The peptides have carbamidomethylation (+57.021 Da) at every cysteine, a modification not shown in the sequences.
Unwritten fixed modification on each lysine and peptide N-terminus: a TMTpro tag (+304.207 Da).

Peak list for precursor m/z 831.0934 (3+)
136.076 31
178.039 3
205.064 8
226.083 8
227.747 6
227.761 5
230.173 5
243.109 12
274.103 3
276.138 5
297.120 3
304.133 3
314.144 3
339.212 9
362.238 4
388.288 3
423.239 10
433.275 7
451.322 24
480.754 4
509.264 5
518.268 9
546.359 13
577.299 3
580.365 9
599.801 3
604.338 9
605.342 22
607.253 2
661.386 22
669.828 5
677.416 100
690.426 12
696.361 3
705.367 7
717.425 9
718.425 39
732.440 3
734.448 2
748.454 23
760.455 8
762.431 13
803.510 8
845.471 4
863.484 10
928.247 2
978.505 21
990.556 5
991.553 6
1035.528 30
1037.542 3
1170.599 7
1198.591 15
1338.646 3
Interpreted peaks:
- immonium Y, 136.08
- int. M[+15.9949]G, 205.06
- int. NQ, 243.11
- int. TDG, 274.10
- int. M[+15.9949]GV, 304.13
- int. NQA, 314.14
- y3++, 339.21
- b1, 362.24
- b2, 433.28
- y1, 451.32
- b3, 546.36
- y2, 580.37
- b4, 661.39
- y3, 677.42
- y4, 748.45
- b5, 762.43
- b6-H2O, 845.47
- b6, 863.48
- b7, 978.51
- y6, 990.56
- y6 M+1, 991.55
- b8, 1035.53
- a9, 1170.60
- b9, 1198.59
- b11-CH4SO, 1338.65
ID: GALDTTDGYM[+15.9949]GVNQAPEK
Match confidence: firm
Competing matches: none
Mods: oxidation on M10
Calculated monoisotopic mass: 2490.2557 Da
Intensity explained: 65%
Source protein: Microtubule-actin cross-linking factor 1, isoforms 1/2/3/4/5 (MACF1, Q9UPN3)
Protein positions: 3787-3804
Precursor neutral mass: 2490.258 Da
Order not shown by the fragments: M10-V12, N13-Q14

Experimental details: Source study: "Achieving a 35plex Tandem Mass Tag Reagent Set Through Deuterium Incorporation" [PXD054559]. Sample organism: Homo sapiens. Digestion enzyme: trypsin. Fragmented using HCD.